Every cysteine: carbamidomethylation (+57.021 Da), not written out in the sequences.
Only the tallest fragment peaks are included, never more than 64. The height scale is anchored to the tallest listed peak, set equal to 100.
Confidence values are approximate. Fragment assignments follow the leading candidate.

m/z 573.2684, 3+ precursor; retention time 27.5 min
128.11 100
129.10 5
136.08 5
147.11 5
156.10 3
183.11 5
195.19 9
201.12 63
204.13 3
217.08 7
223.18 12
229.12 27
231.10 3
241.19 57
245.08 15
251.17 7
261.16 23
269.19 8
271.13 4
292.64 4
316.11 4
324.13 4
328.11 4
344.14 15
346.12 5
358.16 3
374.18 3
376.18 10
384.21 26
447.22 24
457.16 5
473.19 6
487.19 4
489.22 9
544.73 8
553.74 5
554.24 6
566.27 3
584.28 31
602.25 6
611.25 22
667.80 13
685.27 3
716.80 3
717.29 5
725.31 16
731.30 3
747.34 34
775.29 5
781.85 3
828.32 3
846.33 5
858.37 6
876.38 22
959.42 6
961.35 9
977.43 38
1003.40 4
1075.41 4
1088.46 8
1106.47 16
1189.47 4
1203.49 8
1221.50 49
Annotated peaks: 128.11 (a1) | 129.10 (y1-H2O) | 136.08 (imm(Y)) | 147.11 (y1) | 156.10 (b1) | 201.12 (LD-CO internal) | 204.13 (y2) | 217.08 (DE-CO internal) | 229.12 (LD internal) | 231.10 (ET internal) | 241.19 (a2) | 245.08 (DE internal) | 251.17 (b2-H2O) | 261.16 (y3) | 269.19 (b2) | 292.64 (y6²⁺) | 324.13 (HAD internal) | 328.11 (DET-H2O internal) | 344.14 (DID internal) | 346.12 (DET internal) | 358.16 (IDE internal) | 374.18 (y7²⁺) | 376.18 (y4) | 384.21 (b3) | 447.22 (y5) | 473.19 (DIDE internal) | 487.19 (YHAD internal) | 489.22 (y9²⁺) | 544.73 (y10-H2O²⁺) | 553.74 (y10²⁺) | 554.24 (y10²⁺ iso1) | 566.27 (y6-H2O) | 584.28 (y6) | 602.25 (y11-H2O²⁺) | 611.25 (y11²⁺) | 667.80 (y12²⁺) | 716.80 (y13-NH3²⁺) | 725.31 (y13²⁺) | 747.34 (y7) | 781.85 (y14²⁺) | 858.37 (y8-H2O) | 876.38 (y8) | 959.42 (y9-H2O) | 977.43 (y9) | 1088.46 (y10-H2O) | 1106.47 (y10) | 1203.49 (y11-H2O) | 1221.50 (y11)
Best hit: [Acetyl]-LLDIDETEYHADGGK
Confidence in the match: probable
Lower-ranked matches: nothing close
Mods: acetylation on the N-terminus; Elemental formula: C74H112N18O29; Monoisotopic mass: 1716.7843 Da; Precursor error: -0.5 ppm; Matched intensity: 90%; Bond coverage: 14 of 14; Organism: Homo sapiens; Measured neutral mass: 1716.783 Da

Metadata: In terms of species, the sample is from Homo sapiens. Experimental condition: material: ErbB2 immunoprecipitate, gel band. Peptides were generated by digestion with trypsin. Fragmentation by HCD; spectra measured on Orbitrap Fusion.